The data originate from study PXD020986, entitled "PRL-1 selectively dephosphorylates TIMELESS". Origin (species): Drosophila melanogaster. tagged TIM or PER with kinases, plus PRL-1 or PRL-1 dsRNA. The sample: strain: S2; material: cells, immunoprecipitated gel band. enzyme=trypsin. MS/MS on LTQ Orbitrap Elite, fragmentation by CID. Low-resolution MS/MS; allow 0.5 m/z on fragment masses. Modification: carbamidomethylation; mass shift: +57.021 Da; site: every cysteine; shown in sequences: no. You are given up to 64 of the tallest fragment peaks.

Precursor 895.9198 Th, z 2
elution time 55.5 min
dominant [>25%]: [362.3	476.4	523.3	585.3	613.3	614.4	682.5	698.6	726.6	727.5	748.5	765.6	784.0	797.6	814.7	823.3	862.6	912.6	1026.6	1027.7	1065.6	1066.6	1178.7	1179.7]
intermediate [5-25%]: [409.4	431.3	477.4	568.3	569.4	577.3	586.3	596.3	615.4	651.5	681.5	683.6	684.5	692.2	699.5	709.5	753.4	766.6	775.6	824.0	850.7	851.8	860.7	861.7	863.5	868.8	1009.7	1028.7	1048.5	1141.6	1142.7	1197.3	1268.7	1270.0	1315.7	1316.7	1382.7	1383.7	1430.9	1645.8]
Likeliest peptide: (pyro)-QLHNHIWNNQNFDK
ID confidence: almost certain, 99%
Molecular formula: C80H111N25O23 | Monoisotopic mass: 1789.8285 Da | Mass error: -1.9 ppm | Share of listed intensity explained: 54% | Backbone bonds with an ion: 11 of 13 | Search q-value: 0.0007 | Precursor neutral mass: 1789.825 Da
Ion assignments:
m/z 362.3: b3
m/z 409.4: y3
m/z 476.4: b4
m/z 523.3: y4
m/z 596.3: b5-NH3
m/z 613.3: b5
m/z 614.4: b5 iso1
m/z 651.5: y5
m/z 692.2: b11^2+
m/z 709.5: b6-NH3
m/z 726.6: b6
m/z 727.5: b6 iso1
m/z 765.6: y6
m/z 766.6: y6 iso1
m/z 784.0: y12^2+
m/z 823.3: b13^2+
m/z 912.6: b7
m/z 1026.6: b8
m/z 1065.6: y8
m/z 1066.6: y8 iso1
m/z 1178.7: y9
m/z 1268.7: b10
m/z 1315.7: y10
m/z 1316.7: y10 iso1
m/z 1382.7: b11
m/z 1383.7: b11 iso1